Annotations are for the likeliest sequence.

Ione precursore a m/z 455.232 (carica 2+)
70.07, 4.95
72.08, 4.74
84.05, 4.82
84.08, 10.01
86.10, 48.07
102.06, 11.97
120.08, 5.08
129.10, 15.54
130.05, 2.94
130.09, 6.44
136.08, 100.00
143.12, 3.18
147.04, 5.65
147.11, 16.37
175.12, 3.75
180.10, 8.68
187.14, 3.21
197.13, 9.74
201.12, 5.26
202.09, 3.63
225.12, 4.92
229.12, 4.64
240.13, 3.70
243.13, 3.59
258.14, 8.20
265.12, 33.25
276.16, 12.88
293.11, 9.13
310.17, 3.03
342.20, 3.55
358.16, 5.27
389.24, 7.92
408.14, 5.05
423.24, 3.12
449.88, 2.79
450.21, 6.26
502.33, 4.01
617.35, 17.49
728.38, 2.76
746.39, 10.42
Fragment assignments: 147.11 is y1; 276.16 is y2; 389.24 is y3; 502.33 is y4; 617.35 is y5; 746.39 is y6; 293.11 is b2; 408.14 is b3; 129.10 is y1-H2O; 130.09 is y1-NH3; 258.14 is y2-H2O; 728.38 is y6-H2O; 265.12 is a2; 201.12 is internal-DI-CO; 225.12 is internal-IE-H2O; 229.12 is internal-DI; 243.13 is internal-IE; 342.20 is internal-DII; 358.16 is internal-EDI; 84.05 is Imm-E-H2O; 84.08 is Imm-K-NH3; 86.10 is Imm-L/I; 102.06 is Imm-E; 136.08 is Imm-Y
Leading candidate: YEDIIEK
Conf.: almost certain
Molecular formula: C41H64N8O15
Calculated mass: 908.4491 Da
Matched intensity: 83%
Organism: Psylliodes chrysocephalus
Stretches of unproven order: none

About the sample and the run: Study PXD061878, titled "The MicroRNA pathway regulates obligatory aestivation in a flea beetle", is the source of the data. The sample was prepared from Psylliodes chrysocephalus. Peptides were generated by digestion with trypsin. Setup: Q Exactive, HCD.